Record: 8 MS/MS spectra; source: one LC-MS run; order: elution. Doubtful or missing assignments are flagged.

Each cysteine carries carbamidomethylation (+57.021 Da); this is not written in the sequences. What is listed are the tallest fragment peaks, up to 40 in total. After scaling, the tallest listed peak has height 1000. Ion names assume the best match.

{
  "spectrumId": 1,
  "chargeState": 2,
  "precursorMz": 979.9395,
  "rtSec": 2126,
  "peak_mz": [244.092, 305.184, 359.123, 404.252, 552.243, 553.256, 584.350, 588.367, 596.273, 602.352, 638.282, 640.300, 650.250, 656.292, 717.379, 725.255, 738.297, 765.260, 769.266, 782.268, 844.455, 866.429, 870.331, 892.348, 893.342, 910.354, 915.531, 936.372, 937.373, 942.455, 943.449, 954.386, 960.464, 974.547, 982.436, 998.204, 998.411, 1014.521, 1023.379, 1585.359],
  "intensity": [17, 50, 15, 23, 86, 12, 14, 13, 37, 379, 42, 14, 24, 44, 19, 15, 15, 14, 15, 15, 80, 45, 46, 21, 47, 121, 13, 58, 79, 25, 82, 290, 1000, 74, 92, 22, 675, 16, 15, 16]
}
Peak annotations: no ion series assigned
Match: unknown

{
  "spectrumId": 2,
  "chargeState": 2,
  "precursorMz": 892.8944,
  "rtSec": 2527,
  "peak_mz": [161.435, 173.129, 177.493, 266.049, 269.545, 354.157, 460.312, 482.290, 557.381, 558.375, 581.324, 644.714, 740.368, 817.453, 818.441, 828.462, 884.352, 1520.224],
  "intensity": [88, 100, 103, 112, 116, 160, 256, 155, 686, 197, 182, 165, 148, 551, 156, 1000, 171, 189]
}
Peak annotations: no ion series assigned
Match: no reliable match

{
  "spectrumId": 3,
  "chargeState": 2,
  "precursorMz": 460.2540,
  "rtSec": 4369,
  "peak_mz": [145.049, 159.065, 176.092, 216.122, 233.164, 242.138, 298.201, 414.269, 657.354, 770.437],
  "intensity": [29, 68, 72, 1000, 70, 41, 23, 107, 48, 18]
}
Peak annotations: no ion series assigned
Match: no peptide assigned

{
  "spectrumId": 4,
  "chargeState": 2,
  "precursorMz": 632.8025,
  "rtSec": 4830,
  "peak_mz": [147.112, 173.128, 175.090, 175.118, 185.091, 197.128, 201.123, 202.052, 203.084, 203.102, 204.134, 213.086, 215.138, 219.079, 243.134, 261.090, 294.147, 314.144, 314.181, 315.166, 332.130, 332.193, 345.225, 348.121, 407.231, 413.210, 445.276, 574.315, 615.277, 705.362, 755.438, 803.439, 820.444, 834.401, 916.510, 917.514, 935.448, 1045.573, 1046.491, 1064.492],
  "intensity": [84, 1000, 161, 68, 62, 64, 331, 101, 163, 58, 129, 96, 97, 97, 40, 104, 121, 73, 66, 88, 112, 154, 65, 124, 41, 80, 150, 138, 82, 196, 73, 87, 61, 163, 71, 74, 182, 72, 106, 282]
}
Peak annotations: no ion series assigned
Match: no confident match

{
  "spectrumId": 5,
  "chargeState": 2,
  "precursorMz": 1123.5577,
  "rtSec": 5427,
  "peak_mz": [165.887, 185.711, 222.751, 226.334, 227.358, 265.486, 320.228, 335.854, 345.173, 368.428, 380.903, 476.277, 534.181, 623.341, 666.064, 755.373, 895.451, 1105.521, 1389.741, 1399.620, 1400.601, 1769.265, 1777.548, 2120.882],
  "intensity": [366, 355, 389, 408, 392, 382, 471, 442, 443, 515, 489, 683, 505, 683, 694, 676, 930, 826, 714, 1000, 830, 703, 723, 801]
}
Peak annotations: no ion series assigned
Match: not identified

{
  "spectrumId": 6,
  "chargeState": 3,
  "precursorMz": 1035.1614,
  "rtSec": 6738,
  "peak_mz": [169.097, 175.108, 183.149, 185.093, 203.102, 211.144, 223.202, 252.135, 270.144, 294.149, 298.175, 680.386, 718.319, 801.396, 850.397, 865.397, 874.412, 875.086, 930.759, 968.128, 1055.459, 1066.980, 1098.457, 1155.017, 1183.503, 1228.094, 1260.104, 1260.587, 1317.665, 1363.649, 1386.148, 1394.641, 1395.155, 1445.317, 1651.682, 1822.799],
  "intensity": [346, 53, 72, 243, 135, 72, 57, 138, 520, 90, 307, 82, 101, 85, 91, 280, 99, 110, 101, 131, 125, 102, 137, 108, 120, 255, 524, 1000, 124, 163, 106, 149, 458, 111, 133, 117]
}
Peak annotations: y2 +M[Oxidation]K at 294.149; y8 at 865.397; y16 at 1651.682; y22^2+ at 1098.457; y23^2+ +L at 1155.017; y25^2+ +PL at 1260.104; y28^2+ +PAT at 1394.641; b2 +TT at 203.102; y8-64 at 801.396; y28-17^2+ at 1386.148; b2-18 at 185.093; b3-18 at 298.175; a2 at 175.108; internal PAT-18 at 252.135; internal PAT at 270.144
Match: TTIPATPLLSGVDSVSMGGHETSPGSCAVM[Oxidation]K (good, 90%)
Elemental formula: C129H215N35O47S3; Organism: Bdellovibrio bacteriovorus; Residues the ladder does not order: P4-T6, P7-L8, S10-V15, S16-S23, P24-V29, M30-K31

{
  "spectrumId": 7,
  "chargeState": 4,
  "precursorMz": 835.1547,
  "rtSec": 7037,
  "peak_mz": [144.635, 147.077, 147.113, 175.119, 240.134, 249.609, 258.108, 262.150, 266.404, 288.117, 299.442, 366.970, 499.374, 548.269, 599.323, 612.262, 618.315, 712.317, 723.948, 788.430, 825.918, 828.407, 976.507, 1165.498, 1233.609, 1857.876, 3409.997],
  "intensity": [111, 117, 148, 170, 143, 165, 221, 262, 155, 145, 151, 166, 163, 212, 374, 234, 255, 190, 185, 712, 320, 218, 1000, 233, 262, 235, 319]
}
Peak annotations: no ion series assigned
Match: not identified

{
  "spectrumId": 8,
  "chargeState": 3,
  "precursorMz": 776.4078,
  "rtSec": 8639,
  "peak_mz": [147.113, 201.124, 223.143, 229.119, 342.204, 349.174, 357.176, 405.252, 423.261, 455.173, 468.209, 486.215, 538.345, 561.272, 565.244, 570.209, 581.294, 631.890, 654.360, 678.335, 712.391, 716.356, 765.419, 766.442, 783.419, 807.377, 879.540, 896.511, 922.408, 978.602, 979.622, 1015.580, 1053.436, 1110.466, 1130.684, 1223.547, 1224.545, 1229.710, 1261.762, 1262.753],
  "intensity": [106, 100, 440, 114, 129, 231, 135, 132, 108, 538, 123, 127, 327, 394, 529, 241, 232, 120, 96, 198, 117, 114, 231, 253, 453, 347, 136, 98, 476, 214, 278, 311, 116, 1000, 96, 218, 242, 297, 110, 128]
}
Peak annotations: no ion series assigned
Match: no confident match

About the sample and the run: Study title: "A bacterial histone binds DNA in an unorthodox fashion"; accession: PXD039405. Conditions of this sample: organism: Bdellovibrio bacteriovorus; material: cells; extract: whole cell extract; method: Q Exactive, HCD, 120 min gradient. Digestion: trypsin. Fragmentation mode: HCD.